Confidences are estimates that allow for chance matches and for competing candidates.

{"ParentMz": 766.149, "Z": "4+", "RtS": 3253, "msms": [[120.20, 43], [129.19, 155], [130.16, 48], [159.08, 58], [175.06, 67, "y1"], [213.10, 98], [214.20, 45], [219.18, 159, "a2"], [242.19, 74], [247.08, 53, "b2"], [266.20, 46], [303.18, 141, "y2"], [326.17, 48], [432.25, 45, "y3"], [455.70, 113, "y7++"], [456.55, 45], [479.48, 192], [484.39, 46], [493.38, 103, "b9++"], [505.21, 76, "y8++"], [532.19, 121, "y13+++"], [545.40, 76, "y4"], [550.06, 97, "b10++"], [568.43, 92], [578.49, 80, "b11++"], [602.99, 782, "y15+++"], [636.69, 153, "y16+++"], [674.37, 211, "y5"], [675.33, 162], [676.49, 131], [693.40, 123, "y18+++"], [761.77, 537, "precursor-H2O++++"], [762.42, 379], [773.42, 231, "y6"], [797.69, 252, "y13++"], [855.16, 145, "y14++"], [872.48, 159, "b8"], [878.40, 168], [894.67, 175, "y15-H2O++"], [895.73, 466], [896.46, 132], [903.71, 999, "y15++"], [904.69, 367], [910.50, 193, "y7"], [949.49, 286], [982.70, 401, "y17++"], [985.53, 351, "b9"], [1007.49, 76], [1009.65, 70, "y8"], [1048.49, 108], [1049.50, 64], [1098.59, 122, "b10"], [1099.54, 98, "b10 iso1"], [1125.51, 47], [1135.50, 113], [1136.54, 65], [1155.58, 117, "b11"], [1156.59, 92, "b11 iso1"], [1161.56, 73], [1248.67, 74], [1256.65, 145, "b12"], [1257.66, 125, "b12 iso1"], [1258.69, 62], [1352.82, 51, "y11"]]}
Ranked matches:
  MDIDRSPGLLGTPDLKTQNVHVEIEQR (confidence 99%)
Chemical formula: C130H217N39O44S
Monoisotopic mass: 3060.5662 Da
Explained intensity: 64%

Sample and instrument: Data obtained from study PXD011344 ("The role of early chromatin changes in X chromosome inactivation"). The sample was obtained from Mus musculus. Sample conditions: strain: TX1072 female embryonic stem cell line or derived clone; material: embryonic stem cell nuclear extract; extract: anti-FLAG immunoprecipitation, on-bead digest. Enzyme: trypsin. The instrument was Orbitrap Fusion, and the fragmentation method was HCD. Fragment masses are of low resolution, good to about 0.5 m/z.